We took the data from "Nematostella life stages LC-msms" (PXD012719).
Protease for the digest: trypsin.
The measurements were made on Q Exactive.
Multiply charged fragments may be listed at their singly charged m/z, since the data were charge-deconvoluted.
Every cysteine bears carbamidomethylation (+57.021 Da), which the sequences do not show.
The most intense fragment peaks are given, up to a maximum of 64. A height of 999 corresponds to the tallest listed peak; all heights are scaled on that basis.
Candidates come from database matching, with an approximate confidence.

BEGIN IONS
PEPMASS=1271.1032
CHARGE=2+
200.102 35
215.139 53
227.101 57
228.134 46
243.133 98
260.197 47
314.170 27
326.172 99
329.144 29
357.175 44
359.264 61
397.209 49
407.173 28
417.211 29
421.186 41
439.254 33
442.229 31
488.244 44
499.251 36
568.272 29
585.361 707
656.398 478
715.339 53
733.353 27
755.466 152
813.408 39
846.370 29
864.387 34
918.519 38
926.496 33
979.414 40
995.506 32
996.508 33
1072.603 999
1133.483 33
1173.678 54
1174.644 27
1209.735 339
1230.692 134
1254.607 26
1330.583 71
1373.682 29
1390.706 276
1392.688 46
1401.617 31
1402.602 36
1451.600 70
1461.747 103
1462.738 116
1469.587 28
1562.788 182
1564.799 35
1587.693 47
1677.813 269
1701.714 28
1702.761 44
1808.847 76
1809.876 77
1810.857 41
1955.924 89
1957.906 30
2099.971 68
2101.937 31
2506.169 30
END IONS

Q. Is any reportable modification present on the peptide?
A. No, nothing to report.

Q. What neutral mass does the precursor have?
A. Take the m/z, subtract 1.00728, multiply what remains by 2, and you get 2540.192 Da.

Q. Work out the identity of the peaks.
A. AQ internal at 200.10, a2 at 215.14, PE internal at 227.10, b2 at 243.13, y2 at 260.20, b3 at 314.17, PEV internal at 326.17, EAQ internal at 329.14, y3 at 359.26, VAPE internal at 397.21, PGYV internal at 417.21, PEVL internal at 439.25, b4 at 442.23, b5 at 499.25, b6-H2O at 568.27, y5 at 585.36, y6 at 656.40, b7-H2O at 715.34, b7 at 733.35, y7 at 755.47, b8 at 864.39, b9 at 979.41, y10 at 1072.60, b11-H2O at 1133.48, y13-NH3 at 1373.68, y13 at 1390.71, b14-H2O at 1451.60, y14 at 1461.75, y14 isotope at 1462.74, y15 at 1562.79, y16 at 1677.81, y17 at 1808.85, y18 at 1955.92, y20 at 2099.97

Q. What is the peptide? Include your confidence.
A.
1. IEAQGSFMDTACGTPGYVAPEVLK (confident, 99%)

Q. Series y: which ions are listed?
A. y2, y3, y5, y6, y7, y10, y13, y14, y15, y16, y17, y18 and y20.

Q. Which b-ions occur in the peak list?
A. b2, b3, b4, b5, b7, b8 and b9.